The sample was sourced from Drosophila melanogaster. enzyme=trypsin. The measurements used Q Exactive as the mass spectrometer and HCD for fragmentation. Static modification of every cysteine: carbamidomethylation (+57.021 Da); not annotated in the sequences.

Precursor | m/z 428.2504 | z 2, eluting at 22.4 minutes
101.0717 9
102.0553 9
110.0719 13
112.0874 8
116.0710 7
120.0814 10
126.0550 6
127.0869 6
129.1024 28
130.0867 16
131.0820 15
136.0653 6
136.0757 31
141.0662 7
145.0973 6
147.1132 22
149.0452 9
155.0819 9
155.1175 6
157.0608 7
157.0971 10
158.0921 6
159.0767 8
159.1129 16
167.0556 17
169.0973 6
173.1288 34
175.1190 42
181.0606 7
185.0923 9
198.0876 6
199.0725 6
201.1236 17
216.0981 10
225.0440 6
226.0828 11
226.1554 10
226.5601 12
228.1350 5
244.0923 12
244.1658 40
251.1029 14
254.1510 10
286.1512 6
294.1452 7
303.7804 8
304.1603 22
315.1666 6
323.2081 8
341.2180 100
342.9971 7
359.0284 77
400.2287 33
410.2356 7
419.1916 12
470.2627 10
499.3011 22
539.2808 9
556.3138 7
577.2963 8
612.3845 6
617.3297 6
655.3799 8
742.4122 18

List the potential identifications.
LSVQSPPK
Assignment confidence: near certain, 99%

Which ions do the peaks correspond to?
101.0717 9 Imm-Q
102.0553 9 n/a
110.0719 13 n/a
112.0874 8 n/a
116.0710 7 n/a
120.0814 10 n/a
126.0550 6 n/a
127.0869 6 n/a
129.1024 28 y1-H2O
130.0867 16 y1-NH3
131.0820 15 n/a
136.0653 6 n/a
136.0757 31 n/a
141.0662 7 n/a
145.0973 6 n/a
147.1132 22 y1
149.0452 9 n/a
155.0819 9 n/a
155.1175 6 n/a
157.0608 7 n/a
157.0971 10 n/a
158.0921 6 n/a
159.0767 8 n/a
159.1129 16 n/a
167.0556 17 n/a
169.0973 6 n/a
173.1288 34 a2
175.1190 42 n/a
181.0606 7 n/a
185.0923 9 n/a
198.0876 6 n/a
199.0725 6 n/a
201.1236 17 b2
216.0981 10 n/a
225.0440 6 n/a
226.0828 11 n/a
226.1554 10 y2-H2O
226.5601 12 n/a
228.1350 5 n/a
244.0923 12 n/a
244.1658 40 y2
251.1029 14 n/a
254.1510 10 n/a
286.1512 6 n/a
294.1452 7 n/a
303.7804 8 n/a
304.1603 22 n/a
315.1666 6 int(SVQ)
323.2081 8 y3-H2O
341.2180 100 y3
342.9971 7 n/a
359.0284 77 n/a
400.2287 33 n/a
410.2356 7 b4-H2O
419.1916 12 n/a
470.2627 10 n/a
499.3011 22 n/a
539.2808 9 y5-NH3
556.3138 7 y5
577.2963 8 n/a
612.3845 6 n/a
617.3297 6 n/a
655.3799 8 y6
742.4122 18 y7